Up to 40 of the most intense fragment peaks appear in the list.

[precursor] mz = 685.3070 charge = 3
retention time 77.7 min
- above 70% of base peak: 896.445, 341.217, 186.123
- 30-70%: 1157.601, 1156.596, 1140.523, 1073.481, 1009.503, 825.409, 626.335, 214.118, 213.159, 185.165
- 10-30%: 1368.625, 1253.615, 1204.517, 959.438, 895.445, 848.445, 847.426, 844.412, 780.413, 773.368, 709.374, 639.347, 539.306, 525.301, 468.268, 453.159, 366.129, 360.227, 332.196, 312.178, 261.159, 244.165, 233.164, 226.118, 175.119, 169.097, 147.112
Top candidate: NVASSYDLMNDAM[+15.9949]SAGVHR
ID confidence: 99%
Lower-ranked matches: n/a
Modified residues: oxidation on M13
Molecular formula: C83H132N26O31S2
Monoisotopic mass: 2052.8993 Da
Precursor error: -0.1 ppm
Share of listed intensity explained: 39%
Bonds covered: 11 of 18
Peak identities: 175.119 -> y1; 312.178 -> y2; 468.268 -> y4; 539.306 -> y5; 626.335 -> y6; 773.368 -> y7; 844.412 -> y8; 959.438 -> y9; 1073.481 -> y10; 1204.517 -> y11; 214.118 -> b2; 709.374 -> y7-CH4SO; 780.413 -> y8-CH4SO; 1140.523 -> y11-CH4SO; 1368.625 -> y13-CH4SO; 186.123 -> a2; 366.129 -> SYD internal; 453.159 -> SSYD internal

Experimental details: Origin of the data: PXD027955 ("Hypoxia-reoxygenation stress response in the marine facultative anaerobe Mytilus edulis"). Sample: Mytilus edulis. Recorded for this sample: material: digestive gland mitochondria; extract: phosphoprotein enrichment; treatment: normoxic control. The proteins were cleaved with trypsin. Acquisition was done on Q Exactive.